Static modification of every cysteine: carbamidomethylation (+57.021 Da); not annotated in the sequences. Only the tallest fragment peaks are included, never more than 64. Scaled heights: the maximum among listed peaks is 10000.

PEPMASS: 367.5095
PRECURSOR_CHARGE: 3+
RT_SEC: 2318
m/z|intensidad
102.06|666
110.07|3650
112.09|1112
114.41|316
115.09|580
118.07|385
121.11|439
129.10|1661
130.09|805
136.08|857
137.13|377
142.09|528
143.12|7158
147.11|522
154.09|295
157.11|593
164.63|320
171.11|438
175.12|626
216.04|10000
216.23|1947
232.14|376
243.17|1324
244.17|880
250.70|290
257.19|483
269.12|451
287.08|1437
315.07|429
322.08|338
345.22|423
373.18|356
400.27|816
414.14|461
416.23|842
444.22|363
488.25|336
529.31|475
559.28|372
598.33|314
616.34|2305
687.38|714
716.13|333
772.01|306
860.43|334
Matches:
1. GIY[+79.9663]ASERPK [99%]
Backbone bonds with an ion: 7 of 8; Protein match: Dapper homolog 3 (Dact3, Q0PHV7); Protein's organism: Mus musculus; Observed mass: 1099.507 Da; Residues whose order the peaks leave open: G1-I2
Explained peaks: 102.06 -> imm. E, 112.09 -> imm. R-NH3, 129.10 -> y1-H2O, 130.09 -> y1-NH3, 136.08 -> imm. Y, 143.12 -> a2, 147.11 -> y1, 171.11 -> b2, 216.04 -> imm. Y(ph), 244.17 -> y2, 373.18 -> int. SER, 400.27 -> y3, 414.14 -> b3, 444.22 -> int. ASER, 529.31 -> y4, 598.33 -> y5-H2O, 616.34 -> y5, 687.38 -> y6

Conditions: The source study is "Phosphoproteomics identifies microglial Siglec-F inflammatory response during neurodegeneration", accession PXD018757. The sample was prepared from Mus musculus. The peptides result from digestion with trypsin. The experiment used HCD for fragmentation.